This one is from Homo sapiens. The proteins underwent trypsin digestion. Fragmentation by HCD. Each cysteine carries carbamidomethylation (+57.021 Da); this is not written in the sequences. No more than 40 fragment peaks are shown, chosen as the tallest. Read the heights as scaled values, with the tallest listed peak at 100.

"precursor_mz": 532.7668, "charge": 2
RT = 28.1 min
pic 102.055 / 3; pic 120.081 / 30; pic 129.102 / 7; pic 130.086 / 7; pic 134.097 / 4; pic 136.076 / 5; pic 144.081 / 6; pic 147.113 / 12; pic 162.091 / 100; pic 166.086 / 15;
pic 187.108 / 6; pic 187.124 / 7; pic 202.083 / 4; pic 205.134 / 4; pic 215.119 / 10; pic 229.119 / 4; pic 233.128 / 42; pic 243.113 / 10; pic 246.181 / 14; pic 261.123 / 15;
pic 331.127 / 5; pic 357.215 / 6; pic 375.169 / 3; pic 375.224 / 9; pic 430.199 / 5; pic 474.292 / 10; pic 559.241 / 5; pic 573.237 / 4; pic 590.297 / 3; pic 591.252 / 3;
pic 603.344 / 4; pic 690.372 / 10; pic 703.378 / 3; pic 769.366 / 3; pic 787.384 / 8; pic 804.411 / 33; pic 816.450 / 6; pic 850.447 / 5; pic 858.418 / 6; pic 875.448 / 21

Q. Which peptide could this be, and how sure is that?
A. (ac)-FANSEVEVK
Conf.: very strong, 99%

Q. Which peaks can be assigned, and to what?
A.
102.055  E immonium
120.081  F immonium
129.102  y1-H2O
130.086  y1-NH3
147.113  y1
162.091  a1
202.083  internal-NS
229.119  internal-EV
233.128  a2
243.113  b2-H2O
246.181  y2
261.123  b2
331.127  internal-NSE
357.215  y3-H2O
375.169  b3
375.224  y3
474.292  y4
573.237  b5-H2O
603.344  y5
690.372  y6
787.384  y7-NH3
804.411  y7
858.418  y8-NH3
875.448  y8

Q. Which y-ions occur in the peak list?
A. y1, y2, y3, y4, y5, y6, y7 and y8.

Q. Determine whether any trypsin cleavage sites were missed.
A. It has none.

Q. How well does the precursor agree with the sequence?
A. Error in ppm: +0.4 (calculated m/z 532.7666).